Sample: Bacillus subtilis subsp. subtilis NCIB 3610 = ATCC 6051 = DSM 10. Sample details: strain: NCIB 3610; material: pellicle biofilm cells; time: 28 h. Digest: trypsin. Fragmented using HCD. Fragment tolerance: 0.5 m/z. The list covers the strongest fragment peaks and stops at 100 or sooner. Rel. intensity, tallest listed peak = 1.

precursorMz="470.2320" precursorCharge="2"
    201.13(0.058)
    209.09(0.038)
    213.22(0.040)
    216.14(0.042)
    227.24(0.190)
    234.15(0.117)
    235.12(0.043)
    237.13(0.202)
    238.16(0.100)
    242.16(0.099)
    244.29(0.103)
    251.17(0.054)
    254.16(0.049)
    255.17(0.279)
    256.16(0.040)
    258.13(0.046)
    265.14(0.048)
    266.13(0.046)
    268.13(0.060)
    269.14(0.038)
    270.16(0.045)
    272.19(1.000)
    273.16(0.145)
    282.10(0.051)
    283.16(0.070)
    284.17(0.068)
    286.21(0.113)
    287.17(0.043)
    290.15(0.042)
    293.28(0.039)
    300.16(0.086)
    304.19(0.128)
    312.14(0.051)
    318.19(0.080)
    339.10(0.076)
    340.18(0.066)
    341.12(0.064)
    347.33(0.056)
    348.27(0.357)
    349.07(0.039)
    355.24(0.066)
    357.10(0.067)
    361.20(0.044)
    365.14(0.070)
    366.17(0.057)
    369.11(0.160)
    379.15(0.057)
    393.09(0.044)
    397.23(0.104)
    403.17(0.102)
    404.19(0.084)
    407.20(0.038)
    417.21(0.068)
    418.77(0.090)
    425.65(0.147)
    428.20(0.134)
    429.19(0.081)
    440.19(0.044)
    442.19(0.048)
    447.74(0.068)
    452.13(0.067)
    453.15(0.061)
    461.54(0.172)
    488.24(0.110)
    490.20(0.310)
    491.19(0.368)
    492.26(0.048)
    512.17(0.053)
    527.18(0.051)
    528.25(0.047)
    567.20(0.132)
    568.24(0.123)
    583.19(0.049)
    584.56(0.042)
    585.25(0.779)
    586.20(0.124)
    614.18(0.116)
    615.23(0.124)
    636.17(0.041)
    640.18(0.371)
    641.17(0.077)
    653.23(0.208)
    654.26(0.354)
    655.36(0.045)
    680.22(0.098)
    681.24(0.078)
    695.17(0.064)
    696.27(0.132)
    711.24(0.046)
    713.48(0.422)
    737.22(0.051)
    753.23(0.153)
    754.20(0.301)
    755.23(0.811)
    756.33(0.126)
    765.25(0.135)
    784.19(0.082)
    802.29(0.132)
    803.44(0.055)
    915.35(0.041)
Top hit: WLGADYSK
Confidence: 0.99
Mods: none | Intensity explained: 19% | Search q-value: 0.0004 | Protein match: L-cystine-binding protein TcyJ (tcyJ, O34406) | Residues: 257-264 | Taxon: Bacillus subtilis | Precursor neutral mass: 938.449 Da | Order not fixed by the main ion series: S7-K8
Fragment ions: 234.15 y2 | 397.23 y3 | 512.17 y4 | 583.19 y5 | 640.18 y6 | 753.23 y7 | 300.16 b2 | 357.10 b3 | 428.20 b4 | 379.15 y3-H2O | 282.10 b2-H2O | 339.10 b3-H2O | 272.19 a2 | 641.17 y6+i